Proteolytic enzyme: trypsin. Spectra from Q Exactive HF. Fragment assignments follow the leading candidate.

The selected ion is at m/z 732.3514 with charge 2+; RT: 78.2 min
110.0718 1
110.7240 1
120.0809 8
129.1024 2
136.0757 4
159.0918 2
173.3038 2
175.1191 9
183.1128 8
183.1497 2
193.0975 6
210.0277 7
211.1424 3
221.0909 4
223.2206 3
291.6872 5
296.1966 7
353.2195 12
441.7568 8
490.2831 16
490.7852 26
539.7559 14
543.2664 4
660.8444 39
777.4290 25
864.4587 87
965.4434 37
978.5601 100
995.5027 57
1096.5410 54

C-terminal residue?
That is arginine (R).

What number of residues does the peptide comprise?
12 residues long.

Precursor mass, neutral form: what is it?
1462.688 Da, obtained as 2 × (m/z − 1.00728).

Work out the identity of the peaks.
175.1191 → y1
777.4290 → y6
864.4587 → y7
995.5027 → y8
1096.5410 → y9
221.0909 → b2
193.0975 → a2
120.0809 → F immonium
136.0757 → Y immonium

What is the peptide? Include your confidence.
GYFTMSQVLFDR [firm]

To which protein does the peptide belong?
Uncharacterized protein (CHLRE_13g573900v5, A8HSY0), residues 113 to 124.

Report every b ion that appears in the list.
b2.

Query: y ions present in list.
y1, y6, y7, y8 and y9.

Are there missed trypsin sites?
None.